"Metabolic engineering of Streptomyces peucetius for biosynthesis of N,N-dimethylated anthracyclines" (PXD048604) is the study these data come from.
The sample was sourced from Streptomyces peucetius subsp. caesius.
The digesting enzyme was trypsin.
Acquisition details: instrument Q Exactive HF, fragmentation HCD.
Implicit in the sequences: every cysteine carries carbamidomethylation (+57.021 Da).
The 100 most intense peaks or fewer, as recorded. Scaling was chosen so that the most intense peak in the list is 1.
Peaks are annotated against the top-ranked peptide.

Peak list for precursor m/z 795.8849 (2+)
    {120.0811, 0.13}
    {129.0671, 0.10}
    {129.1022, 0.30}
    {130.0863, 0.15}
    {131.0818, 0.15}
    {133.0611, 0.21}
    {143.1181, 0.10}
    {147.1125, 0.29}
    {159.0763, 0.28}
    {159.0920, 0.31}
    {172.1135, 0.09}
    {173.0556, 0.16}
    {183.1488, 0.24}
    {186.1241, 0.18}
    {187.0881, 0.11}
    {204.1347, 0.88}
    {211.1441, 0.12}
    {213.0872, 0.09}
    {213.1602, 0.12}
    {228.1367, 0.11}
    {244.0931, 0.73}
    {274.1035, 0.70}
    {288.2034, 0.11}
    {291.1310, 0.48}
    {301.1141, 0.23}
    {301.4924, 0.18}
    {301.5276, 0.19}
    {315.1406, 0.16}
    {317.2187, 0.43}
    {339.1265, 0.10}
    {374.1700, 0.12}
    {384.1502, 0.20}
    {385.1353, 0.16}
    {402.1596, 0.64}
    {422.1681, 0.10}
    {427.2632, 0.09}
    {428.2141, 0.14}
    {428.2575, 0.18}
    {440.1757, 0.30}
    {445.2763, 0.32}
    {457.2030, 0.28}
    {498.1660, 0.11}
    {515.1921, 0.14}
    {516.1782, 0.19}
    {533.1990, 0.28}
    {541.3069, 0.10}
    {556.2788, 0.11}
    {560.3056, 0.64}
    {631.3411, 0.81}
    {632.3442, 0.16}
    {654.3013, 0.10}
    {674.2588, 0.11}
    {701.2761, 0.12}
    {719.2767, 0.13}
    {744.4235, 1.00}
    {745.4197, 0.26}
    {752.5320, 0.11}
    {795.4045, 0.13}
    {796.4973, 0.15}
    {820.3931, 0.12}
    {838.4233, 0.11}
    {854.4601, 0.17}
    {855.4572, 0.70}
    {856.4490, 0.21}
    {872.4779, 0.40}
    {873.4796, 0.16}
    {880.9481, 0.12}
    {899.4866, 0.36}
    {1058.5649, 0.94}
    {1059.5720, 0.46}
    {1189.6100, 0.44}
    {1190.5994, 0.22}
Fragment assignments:
129.1022  y1-H2O
130.0863  y1-NH3
131.0818  a2
147.1125  y1
159.0763  b2
159.0920  immonium W
173.0556  GD internal
186.1241  y2-H2O
204.1347  y2
244.0931  DQ internal
274.1035  b3
301.1141  GDQ internal
317.2187  y3
374.1700  a4
384.1502  b4-H2O
385.1353  b4-NH3
402.1596  b4
427.2632  y4-H2O
428.2141  QLAD internal
428.2575  y4-NH3
445.2763  y4
515.1921  b5-H2O
516.1782  b5-NH3
533.1990  b5
560.3056  y5
631.3411  y6
632.3442  y6 iso1
701.2761  b6-H2O
719.2767  b6
744.4235  y7
854.4601  y8-H2O
855.4572  y8-NH3
872.4779  y8
873.4796  y8 iso1
1058.5649  y9
1059.5720  y9 iso1
1189.6100  y10
Likeliest peptide: TGDQMWQLADQLGK (99%)
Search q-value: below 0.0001
Protein's organism: Streptomyces peucetius
Precursor neutral mass: 1589.755 Da